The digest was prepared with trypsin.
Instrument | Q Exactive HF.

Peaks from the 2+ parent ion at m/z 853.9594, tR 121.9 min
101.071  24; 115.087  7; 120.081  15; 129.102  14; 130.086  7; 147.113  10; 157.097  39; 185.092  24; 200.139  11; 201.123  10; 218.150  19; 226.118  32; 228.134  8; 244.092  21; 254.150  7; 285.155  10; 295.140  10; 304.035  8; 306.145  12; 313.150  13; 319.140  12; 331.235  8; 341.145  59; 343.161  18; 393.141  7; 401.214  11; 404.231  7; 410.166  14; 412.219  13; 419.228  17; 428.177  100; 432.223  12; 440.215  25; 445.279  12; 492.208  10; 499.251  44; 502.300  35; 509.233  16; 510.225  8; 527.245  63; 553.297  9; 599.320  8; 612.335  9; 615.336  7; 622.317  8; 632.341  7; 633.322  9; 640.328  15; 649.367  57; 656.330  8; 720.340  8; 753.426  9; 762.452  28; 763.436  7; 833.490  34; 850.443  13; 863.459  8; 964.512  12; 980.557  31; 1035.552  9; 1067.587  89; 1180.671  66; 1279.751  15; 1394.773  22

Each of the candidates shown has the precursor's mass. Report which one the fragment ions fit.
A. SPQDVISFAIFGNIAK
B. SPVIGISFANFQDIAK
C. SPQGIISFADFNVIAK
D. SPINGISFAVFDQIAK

A, which is SPQDVISFAIFGNIAK.

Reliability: 0.99
Ions assigned:
428.177 → b4
1067.587 → y10
1180.671 → y11
527.245 → b5
341.145 → internal PQD
649.367 → y6
499.251 → a5
157.097 → a2
502.300 → y5
833.490 → y8
226.118 → internal PQ
980.557 → y9
762.452 → y7
440.215 → internal PQDV
185.092 → b2
101.071 → imm Q
1394.773 → y13
244.092 → internal QD
218.150 → y2
343.161 → internal QDV
419.228 → internal ISFA
509.233 → b5-H2O
120.081 → imm F
1279.751 → y12
640.328 → b6
410.166 → b4-H2O
129.102 → y1-H2O
313.150 → b3
306.145 → internal SFA
432.223 → internal IFGN
319.140 → internal FGN
445.279 → y4
200.139 → y2-H2O
147.113 → y1
285.155 → a3
295.140 → b3-H2O
201.123 → y2-NH3
553.297 → internal PQDVI
612.335 → a6
331.235 → y3
510.225 → b5-NH3
228.134 → internal NI
622.317 → b6-H2O
632.341 → y6-NH3
130.086 → y1-NH3